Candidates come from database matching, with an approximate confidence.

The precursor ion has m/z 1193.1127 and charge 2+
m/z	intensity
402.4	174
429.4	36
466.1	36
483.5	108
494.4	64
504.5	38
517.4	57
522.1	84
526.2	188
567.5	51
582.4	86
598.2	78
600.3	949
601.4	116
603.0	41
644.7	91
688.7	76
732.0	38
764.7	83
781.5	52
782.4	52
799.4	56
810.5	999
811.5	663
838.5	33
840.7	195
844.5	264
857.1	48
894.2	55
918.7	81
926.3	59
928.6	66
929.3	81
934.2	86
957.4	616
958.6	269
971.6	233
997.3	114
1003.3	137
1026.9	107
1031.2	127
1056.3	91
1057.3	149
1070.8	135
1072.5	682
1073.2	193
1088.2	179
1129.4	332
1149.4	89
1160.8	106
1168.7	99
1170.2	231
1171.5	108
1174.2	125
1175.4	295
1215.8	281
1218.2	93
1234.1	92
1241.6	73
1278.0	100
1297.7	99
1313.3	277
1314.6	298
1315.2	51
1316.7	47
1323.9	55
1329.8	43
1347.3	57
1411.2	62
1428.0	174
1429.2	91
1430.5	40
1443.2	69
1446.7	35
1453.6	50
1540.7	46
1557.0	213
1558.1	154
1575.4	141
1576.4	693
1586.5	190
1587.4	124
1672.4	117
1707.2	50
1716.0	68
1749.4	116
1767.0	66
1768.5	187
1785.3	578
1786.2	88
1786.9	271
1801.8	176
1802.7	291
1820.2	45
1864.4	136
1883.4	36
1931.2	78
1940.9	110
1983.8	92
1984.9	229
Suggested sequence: LLDIESQEELE[+14.0157]DFPLPTVQR, probability 80%; else LLDIESQEE[+14.0157]LEDFPLPTVQR, probability 10%
Localization is not certain.
Organism: Homo sapiens
Precursor neutral mass: 2384.211 Da
Peak labels for the first candidate:
- y3, 402.4
- y5, 600.3
- y5 iso1, 601.4
- b7-H2O, 781.5
- b7, 799.4
- y7, 810.5
- y7 iso1, 811.5
- b8, 928.6
- y8, 957.4
- y8 iso1, 958.6
- b9, 1057.3
- y9, 1072.5
- y13, 1586.5
- y13 iso1, 1587.4
- y15, 1801.8
- b17, 1983.8

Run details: Sample species: Homo sapiens. Experimental condition: strain: MCF-7; material: cells; extract: immunoprecipitate, in-gel trypsin digest. Protein digestion was performed with trypsin. Fragments were measured at unit resolution, so match them within 0.5 m/z.